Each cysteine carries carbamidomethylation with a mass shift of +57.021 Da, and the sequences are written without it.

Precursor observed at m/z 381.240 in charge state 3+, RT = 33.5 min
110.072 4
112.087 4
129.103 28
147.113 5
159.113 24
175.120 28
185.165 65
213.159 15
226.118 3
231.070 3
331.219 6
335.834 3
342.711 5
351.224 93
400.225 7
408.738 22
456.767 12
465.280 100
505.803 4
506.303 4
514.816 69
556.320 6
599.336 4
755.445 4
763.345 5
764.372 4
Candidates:
1) IVLDKLERR, 99%
Modifications: none; Chemical formula: C50H92N16O14; Monoisotopic mass: 1140.6979 Da; Backbone bonds with an ion: 6 of 8; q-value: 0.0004; Observed mass: 1140.698 Da
Fragment annotation:
465.280 y7++
351.224 y5++
514.816 y8++
185.165 a2+
175.120 y1+
408.738 y6++
213.159 b2+
456.767 y7-NH3++
400.225 y6-NH3++
556.320 y4-NH3+
331.219 y2+
342.711 y5-NH3++
506.303 y8-NH3++
112.087 imm R-NH3
505.803 y8-H2O++

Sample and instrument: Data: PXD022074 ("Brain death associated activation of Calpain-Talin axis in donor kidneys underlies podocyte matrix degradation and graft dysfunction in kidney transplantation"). The biological source of the sample is Homo sapiens. The study asks whether proteolytic degradation of podocyte cytoskeletal proteins in kidneys donated after brain death relates to post-transplant graft dysfunction. Pooled donor kidney biopsies from suboptimal and good outcome groups were separated by SDS-PAGE, and gel lanes were cut into slices for protein topography and migration analysis (PROTOMAP). Each pool was run in two aliquot lanes. Recorded for this sample: run type: fraction series; material: kidney cortex biopsy, pooled; fraction: gel slice 24. Digested with trypsin. The peptides were measured on Q Exactive HF.